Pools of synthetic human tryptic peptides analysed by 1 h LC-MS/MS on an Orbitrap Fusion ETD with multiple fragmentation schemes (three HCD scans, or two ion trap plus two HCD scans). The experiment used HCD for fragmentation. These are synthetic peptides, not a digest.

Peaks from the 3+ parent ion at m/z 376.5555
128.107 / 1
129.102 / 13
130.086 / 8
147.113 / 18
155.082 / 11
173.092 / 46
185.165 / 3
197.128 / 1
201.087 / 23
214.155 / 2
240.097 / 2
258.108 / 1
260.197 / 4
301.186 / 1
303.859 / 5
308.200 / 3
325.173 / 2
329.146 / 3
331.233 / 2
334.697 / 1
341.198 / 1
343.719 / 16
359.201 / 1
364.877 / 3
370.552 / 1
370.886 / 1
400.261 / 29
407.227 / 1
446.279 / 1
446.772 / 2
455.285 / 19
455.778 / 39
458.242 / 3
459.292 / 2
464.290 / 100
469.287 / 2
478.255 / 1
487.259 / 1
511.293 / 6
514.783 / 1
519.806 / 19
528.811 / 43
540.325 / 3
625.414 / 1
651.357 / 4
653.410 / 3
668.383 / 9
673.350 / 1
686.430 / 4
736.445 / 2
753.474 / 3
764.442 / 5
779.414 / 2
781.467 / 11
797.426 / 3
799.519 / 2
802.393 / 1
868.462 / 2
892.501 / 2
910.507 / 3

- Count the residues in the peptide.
  Its length is 11 residues.

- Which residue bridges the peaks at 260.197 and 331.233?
  The spacing of 71.036 matches alanine (A), whose residue mass is 71.037.

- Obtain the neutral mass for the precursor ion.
  1126.645 Da. Working: subtract the proton mass 1.00728 from the m/z, then multiply by 3.

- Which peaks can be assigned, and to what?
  {"y(1) +K": 147.113, "y(2) +L": 260.197, "y(3) +A": 331.233, "y(5) +GA": 459.292, "y(6)^2+ +R": 308.200, "y(7) +A": 686.430, "y(7)^2+": 343.719, "y(8) +L": 799.519, "y(8)^2+": 400.261, "y(9)^2+ +Q": 464.290, "y(10)^2+ +E": 528.811, "b(2) +AE": 201.087, "b(3) +Q": 329.146, "b(8)": 797.426, "b(9) +A": 868.462, "y(1)-H2O": 129.102, "y(1)-NH3": 130.086, "y(9)-NH3^2+": 455.778, "y(10)-H2O^2+": 519.806, "b(6)-H2O": 651.357, "b(8)-H2O": 779.414, "a(2)": 173.092, "precursor-H2O^3+": 370.552, "int EQ-H2O": 240.097, "int EQ": 258.108, "int QLAR": 469.287, "precursor-H2O^3+ isotope": 370.886}

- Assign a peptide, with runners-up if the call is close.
  AEQLARGAALK
Assignment confidence: 99%

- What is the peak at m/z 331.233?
  m/z 331.233 is due to y(3), that is, the last 3 residues (ALK), charge 1+.